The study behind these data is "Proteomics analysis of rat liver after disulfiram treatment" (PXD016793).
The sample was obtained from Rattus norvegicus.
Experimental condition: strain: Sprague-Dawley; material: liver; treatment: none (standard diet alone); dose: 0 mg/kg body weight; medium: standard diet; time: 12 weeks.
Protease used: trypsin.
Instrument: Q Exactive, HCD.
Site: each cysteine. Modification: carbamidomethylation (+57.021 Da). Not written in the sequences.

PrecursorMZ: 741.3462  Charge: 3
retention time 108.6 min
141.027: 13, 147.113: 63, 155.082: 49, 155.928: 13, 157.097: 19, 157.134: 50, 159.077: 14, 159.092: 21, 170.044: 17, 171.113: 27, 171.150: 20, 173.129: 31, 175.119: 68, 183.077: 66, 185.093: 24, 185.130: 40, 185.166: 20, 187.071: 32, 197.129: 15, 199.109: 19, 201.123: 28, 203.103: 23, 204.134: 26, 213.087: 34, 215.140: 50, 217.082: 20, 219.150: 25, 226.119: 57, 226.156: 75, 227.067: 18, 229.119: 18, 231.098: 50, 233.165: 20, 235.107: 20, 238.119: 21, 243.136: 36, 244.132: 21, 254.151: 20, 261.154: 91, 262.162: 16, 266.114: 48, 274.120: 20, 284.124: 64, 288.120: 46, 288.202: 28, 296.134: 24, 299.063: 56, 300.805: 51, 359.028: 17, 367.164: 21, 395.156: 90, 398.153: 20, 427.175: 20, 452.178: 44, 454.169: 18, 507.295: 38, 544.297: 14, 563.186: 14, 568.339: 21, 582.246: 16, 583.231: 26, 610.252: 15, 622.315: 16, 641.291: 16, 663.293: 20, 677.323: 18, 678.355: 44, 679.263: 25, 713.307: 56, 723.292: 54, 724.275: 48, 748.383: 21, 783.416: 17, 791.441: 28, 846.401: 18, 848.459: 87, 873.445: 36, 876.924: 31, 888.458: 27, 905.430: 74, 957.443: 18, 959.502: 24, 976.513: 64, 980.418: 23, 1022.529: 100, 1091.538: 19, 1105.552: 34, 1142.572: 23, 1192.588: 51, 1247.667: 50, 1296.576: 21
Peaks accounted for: 1022.53 is y9+ | 261.15 is y2+ | 395.16 is b4-H2O+ | 905.43 is y16++ | 183.08 is b2+ | 284.12 is b3+ | 147.11 is y1+ | 1247.67 is y11+ | 155.08 is a2+ | 266.11 is b3-H2O+ | 288.12 is int. TEG | 452.18 is b5-H2O+ | 507.30 is y4+ | 876.92 is y15++ | 244.13 is y2-NH3+ | 748.38 is y13++ | 254.15 is y4++ | 622.32 is y5+
Top candidate: (-17.03)-QATEGPCTM(+15.99)PKPGVFDFVNK (99%)
Mods: cyclisation to pyroglutamate on the N-terminus and oxidation on M9
Chemical formula: C98H148N24O31S2
Theoretical neutral mass: 2221.0184 Da
Mass error: -0.7 ppm
Matched intensity: 30%
Backbone bonds with an ion: 11 of 19
Protein: Enoyl-CoA delta isomerase 2 (Eci2, Q5XIC0)
Taxon: Rattus norvegicus
Order not fixed by the main ion series: Q1-A2, P6-C7, T8-M9, P10-K11, P12-F15, F17-V18